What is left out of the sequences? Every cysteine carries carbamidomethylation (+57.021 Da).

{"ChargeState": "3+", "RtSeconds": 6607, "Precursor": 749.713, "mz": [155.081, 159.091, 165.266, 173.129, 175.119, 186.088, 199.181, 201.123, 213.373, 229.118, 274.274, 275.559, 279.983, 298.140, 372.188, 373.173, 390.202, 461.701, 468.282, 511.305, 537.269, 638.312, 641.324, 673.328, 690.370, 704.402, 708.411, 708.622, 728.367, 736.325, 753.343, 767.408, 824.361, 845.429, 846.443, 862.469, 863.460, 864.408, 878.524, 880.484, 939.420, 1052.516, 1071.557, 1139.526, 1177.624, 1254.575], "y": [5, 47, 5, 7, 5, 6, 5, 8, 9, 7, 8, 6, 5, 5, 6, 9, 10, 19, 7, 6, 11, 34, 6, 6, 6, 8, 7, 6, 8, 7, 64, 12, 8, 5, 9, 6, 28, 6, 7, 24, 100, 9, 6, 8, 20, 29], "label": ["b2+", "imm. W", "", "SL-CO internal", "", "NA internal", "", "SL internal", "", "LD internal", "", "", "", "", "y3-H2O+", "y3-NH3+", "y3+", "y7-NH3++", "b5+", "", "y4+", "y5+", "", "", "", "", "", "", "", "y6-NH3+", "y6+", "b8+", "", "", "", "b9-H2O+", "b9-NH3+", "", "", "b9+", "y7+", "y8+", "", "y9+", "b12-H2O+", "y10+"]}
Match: GPSLLNANLLDSLWDTFQN(+0.98)K
Estimated confidence: 0.80
Close rivals: GPSLLNANLLDSLWDTFQ(+0.98)NK (prob. 0.20)
These differ only in where the modification sits.
Source protein: Collagen alpha-6(VI) chain (COL6A6, A6NMZ7) | Position in protein: 1272-1291

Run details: The sample was prepared from Homo sapiens. The sample: material: lung tissue; clinical group: lung adenocarcinoma tumor; method: nanoLC-MS/MS, Q Exactive Plus, data-dependent, label-free. Protease: trypsin. Peptide fragmentation: HCD.